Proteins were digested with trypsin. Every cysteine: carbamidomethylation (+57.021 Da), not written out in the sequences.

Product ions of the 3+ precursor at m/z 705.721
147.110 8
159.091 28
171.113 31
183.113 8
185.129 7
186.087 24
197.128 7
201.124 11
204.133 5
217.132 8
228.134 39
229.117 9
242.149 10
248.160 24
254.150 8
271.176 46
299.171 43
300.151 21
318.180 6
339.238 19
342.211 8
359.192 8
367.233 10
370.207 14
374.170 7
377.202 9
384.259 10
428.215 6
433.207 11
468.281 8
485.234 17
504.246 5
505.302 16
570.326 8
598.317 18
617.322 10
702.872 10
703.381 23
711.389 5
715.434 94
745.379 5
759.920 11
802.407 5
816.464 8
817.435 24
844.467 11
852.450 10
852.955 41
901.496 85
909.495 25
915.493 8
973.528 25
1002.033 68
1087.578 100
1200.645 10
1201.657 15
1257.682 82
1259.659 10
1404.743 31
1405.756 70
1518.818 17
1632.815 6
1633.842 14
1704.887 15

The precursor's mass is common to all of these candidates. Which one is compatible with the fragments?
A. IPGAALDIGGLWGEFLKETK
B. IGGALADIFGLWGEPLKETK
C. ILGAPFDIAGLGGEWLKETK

Answer: B, IGGALADIFGLWGEPLKETK. How many b and y ions does each candidate match? 4 for A, 18 for B and 4 for C.

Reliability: 99%
Fragment annotation: y1 at 147.110, imm. W at 159.091, b2 at 171.113, int AL at 185.129, int GGA at 186.087, int DI-CO at 201.124, b3 at 228.134, int DI at 229.117, int GAL at 242.149, y2 at 248.160, a4 at 271.176, b4 at 299.171, int IFG at 318.180, int PLK at 339.238, y3-H2O at 359.192, y3 at 377.202, int DIFG at 433.207, int EPLK at 468.281, y4 at 505.302, a7 at 570.326, b7 at 598.317, y12^2 at 702.872, y6 at 715.434, y7 at 844.467, y15^2 at 852.450, y8 at 901.496, b10 at 915.493, y9 at 1087.578, y10 at 1200.645, y11 at 1257.682, y12 at 1404.743